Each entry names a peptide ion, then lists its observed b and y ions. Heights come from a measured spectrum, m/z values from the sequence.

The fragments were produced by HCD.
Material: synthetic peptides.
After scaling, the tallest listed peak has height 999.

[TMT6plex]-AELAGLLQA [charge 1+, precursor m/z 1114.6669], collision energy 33
218.11	30	y2
301.21	150	b1
331.20	20	y3
430.25	609	b2
543.33	599	b3
614.37	649	b4
671.39	899	b5
784.48	999	b6
897.56	519	b7
1025.62	230	b8

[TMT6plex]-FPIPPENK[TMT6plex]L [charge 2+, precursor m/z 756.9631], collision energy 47
377.24	999	b1
415.25	60	y5++
463.78	60	y6++
474.29	390	b2
489.36	140	y2
587.38	150	b3
603.40	250	y3
732.45	120	y4
829.50	410	y5
926.55	400	y6

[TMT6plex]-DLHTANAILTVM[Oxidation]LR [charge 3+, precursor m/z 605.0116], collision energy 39
175.12	629	y1
288.20	160	y2
298.17	809	b3++
345.20	699	b1
348.70	689	b4++
384.22	430	b5++
435.24	40	y3
441.24	969	b6++
458.28	999	b2
476.76	699	b7++
534.31	110	y4
595.34	500	b3
635.35	280	y5
678.38	90	y12++
696.39	80	b4
748.44	260	y6
767.42	130	b5
861.52	50	y7
881.47	50	b6
952.50	40	b7

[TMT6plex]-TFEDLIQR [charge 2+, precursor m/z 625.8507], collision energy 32
175.12	307	y1
331.22	77	b1
529.35	692	y4
607.33	154	b3
644.37	154	y5
722.36	999	b4
835.44	538	b5
920.48	230	y7
948.52	384	b6
1076.58	154	b7

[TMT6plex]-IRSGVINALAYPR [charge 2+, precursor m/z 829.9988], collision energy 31
175.12	240	y1
272.17	300	y2
343.25	90	b1
435.24	60	y3
499.36	250	b2
506.27	60	y4
520.82	140	b8++
577.37	340	b9++
586.39	50	b3
612.88	999	b10++
658.88	100	y12++
694.42	589	b11++
1040.64	60	b8
1073.61	110	y10
1153.73	60	b9
1160.64	180	y11
1224.76	140	b10
1387.83	180	b11

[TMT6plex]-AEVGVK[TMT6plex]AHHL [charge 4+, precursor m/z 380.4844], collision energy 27
132.10	20	y1
239.13	10	y4++
269.16	260	y2
278.84	30	y5+++
301.21	200	b1
330.87	40	y7+++
406.22	30	y3
417.76	320	y5++
430.25	999	b2
463.28	20	b9+++
467.30	110	y6++
477.26	70	y4
495.81	709	y7++
521.84	30	b6++
529.32	80	b3
545.34	50	y8++
586.34	270	b4
625.88	40	b8++

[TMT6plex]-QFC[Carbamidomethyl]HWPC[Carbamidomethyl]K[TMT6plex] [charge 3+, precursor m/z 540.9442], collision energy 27
317.18	340	y3++
358.23	10	b1
376.28	70	y1
401.70	669	b4++
410.22	200	y4++
478.75	20	y5++
494.74	579	b5++
505.30	20	b2
536.31	80	y2
543.26	40	b6++
633.36	999	y3
665.33	110	b3
802.39	320	b4
819.44	40	y4
988.47	40	b5

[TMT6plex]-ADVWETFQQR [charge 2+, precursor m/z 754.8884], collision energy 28
175.12	500	y1
301.21	312	b1
303.18	62	y2
416.23	999	b2
515.30	437	b3
679.35	437	y5
701.38	250	b4
808.39	250	y6
830.42	500	b5
931.47	312	b6
994.47	312	y7
1078.54	250	b7
1093.54	687	y8
1206.60	250	b8
1208.57	250	y9
1334.66	187	b9